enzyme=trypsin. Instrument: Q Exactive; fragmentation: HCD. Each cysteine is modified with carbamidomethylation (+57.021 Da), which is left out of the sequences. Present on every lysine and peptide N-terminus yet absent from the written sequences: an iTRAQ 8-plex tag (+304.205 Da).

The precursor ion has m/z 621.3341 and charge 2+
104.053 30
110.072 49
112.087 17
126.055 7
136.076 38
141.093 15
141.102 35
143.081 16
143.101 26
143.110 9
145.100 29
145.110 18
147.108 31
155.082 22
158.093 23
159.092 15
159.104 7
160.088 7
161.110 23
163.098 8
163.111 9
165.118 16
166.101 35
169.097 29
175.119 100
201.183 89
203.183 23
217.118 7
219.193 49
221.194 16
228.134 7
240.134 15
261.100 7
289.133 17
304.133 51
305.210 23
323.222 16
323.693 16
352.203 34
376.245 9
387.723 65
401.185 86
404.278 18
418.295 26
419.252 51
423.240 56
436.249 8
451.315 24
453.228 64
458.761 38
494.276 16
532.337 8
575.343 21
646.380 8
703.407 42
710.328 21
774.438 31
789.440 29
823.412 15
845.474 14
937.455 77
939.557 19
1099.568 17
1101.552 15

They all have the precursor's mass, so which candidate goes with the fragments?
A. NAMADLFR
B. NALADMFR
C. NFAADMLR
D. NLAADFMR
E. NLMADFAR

The answer is D, NLAADFMR.

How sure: 0.90
Explained peaks: y1 175.119; y3 453.228; y6 710.328; y7 823.412; b1 419.252; b2 532.337; b5 789.440; y1-17 158.093; y2-17 289.133; immonium M 104.053; immonium R-17 112.087; intact tag 305.210